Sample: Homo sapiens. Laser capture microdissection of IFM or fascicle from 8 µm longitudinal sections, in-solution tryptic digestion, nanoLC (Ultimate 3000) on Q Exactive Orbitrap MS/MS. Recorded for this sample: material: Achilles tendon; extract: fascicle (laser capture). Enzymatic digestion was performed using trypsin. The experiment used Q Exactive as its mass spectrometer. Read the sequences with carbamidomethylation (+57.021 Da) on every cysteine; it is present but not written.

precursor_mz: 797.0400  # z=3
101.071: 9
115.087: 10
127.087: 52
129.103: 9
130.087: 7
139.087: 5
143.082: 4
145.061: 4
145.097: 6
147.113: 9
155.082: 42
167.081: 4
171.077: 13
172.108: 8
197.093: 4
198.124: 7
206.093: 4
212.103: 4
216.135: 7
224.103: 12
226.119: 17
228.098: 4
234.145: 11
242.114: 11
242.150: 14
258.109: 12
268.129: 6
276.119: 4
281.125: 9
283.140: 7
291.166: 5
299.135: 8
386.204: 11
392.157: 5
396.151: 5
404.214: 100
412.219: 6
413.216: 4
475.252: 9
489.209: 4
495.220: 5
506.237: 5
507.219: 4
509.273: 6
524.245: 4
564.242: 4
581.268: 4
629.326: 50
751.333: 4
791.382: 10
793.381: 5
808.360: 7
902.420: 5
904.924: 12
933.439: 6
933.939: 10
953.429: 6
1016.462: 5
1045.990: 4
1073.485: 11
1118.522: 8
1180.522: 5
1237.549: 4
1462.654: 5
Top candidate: GPSGPQGP(ox)GGPP(ox)GP(ox)KGNSGEPGAP(ox)GSK
Certainty: 35%
Close rivals: GPSGPQGP(ox)GGP(ox)P(ox)GPKGNSGEPGAP(ox)GSK (confidence 35%)
Interpreted peaks for the leading candidate:
101.071 imm Q
127.087 a2
129.103 y1-H2O
130.087 y1-NH3
143.082 internal-GP(ox)-CO
145.061 internal-SG
147.113 y1
155.082 b2
171.077 internal-GP(ox)
198.124 internal-PQ-CO
212.103 internal-GGP
216.135 y2-H2O
224.103 b3-H2O
226.119 internal-PQ
228.098 internal-GP(ox)G
234.145 y2
242.114 b3
242.150 internal-P(ox)K
258.109 internal-P(ox)GS
268.129 internal-GPP(ox)
281.125 b4-H2O
283.140 internal-GPQ
291.166 y3
299.135 b4
386.204 y4-H2O
404.214 y4
412.219 internal-P(ox)GP(ox)K
413.216 internal-P(ox)KGN
475.252 y5
495.220 internal-P(ox)GGPP(ox)G
506.237 b6-H2O
507.219 b6-NH3
509.273 internal-PP(ox)GP(ox)K
524.245 b6
564.242 b7-NH3
581.268 b7
629.326 y7
751.333 b9
791.382 y17 2+
808.360 b10
902.420 y10
904.924 y20 2+
933.439 y21 2+
933.939 y21 2+ M+1
1016.462 y11
1045.990 y23 2+
1073.485 y12